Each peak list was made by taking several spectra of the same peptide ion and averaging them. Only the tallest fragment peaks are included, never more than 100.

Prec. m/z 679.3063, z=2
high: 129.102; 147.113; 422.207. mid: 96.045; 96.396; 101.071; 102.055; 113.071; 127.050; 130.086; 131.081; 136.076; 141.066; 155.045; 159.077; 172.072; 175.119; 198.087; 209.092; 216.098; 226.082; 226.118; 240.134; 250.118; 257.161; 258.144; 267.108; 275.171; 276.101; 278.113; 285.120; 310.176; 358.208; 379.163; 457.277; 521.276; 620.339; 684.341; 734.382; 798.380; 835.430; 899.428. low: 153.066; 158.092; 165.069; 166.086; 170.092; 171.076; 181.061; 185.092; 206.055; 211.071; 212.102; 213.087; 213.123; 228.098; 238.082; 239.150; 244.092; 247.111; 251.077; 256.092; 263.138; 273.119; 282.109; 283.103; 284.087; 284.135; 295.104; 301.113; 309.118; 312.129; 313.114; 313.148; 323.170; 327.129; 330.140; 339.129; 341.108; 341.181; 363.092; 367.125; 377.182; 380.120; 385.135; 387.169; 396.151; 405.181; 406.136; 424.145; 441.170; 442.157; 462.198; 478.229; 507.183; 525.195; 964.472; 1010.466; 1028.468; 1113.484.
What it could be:
1. GTGNETNYVM(+15.99)QK | 0.99
Mods: oxidation on M10; Molecular formula: C55H88N16O22S; Calculated monoisotopic mass: 1356.5980 Da; Matched intensity: 59%; Species: Escherichia coli; Residues the ladder does not order: G1-T2
Annotation: {"Q immonium": 101.071, "E immonium": 102.055, "y1-H2O": 129.102, "y1-NH3": 130.086, "a2": 131.081, "Y immonium": 136.076, "b2-H2O": 141.066, "y1": 147.113, "b2": 159.077, "b3-H2O": 198.087, "b3": 216.098, "y2-H2O": 257.161, "y2-NH3": 258.144, "internal-TGN": 273.119, "y2": 275.171, "internal-GNE-H2O": 283.103, "internal-GNE": 301.113, "b4-H2O": 312.129, "b4-NH3": 313.114, "b4": 330.140, "y3-CH4SO": 358.208, "internal-NYV": 377.182, "internal-TNY": 379.163, "y3-NH3": 405.181, "y3": 422.207, "b5-H2O": 441.170, "b5-NH3": 442.157, "y4-CH4SO": 457.277, "internal-TNYV": 478.229, "y4": 521.276, "y5-CH4SO": 620.339, "y5": 684.341, "y6-CH4SO": 734.382, "y6": 798.380, "y7-CH4SO": 835.430, "y7": 899.428, "y8-CH4SO": 964.472, "y8-H2O": 1010.466, "y8": 1028.468}

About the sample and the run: The sample derives from Escherichia coli. Fragment ions were generated by HCD.